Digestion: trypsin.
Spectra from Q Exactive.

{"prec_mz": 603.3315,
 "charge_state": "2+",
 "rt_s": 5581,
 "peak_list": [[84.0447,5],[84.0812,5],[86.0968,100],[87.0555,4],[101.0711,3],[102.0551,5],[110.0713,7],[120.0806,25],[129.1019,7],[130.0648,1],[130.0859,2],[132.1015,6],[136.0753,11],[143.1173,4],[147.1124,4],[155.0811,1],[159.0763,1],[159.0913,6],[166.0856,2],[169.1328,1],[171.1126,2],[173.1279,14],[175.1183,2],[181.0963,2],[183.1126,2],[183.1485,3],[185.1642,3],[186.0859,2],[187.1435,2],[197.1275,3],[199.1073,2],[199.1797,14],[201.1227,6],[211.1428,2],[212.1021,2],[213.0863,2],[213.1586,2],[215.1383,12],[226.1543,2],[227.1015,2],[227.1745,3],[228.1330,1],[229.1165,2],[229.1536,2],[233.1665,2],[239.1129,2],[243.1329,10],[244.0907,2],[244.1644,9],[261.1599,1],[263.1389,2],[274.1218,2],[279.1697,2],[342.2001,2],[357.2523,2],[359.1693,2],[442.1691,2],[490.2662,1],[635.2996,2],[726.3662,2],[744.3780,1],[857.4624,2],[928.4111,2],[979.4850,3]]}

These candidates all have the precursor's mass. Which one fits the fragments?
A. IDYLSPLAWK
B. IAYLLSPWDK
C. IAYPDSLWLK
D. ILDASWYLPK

D, i.e. ILDASWYLPK. Totals of matched b and y ions: 2 for A, 1 for B, 1 for C and 6 for D.

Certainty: confident, 99%
Fragment annotation: 84.0812: imm K-NH3, 86.0968: imm L/I, 129.1019: y1-H2O, 130.0859: y1-NH3, 136.0753: imm Y, 147.1124: y1, 159.0763: AS internal, 159.0913: imm W, 183.1485: LP-CO internal, 199.1797: a2, 201.1227: LD-CO internal, 211.1428: LP internal, 226.1543: y2-H2O, 227.1745: b2, 229.1165: LD internal, 244.1644: y2, 342.2001: b3, 357.2523: y3, 979.4850: y8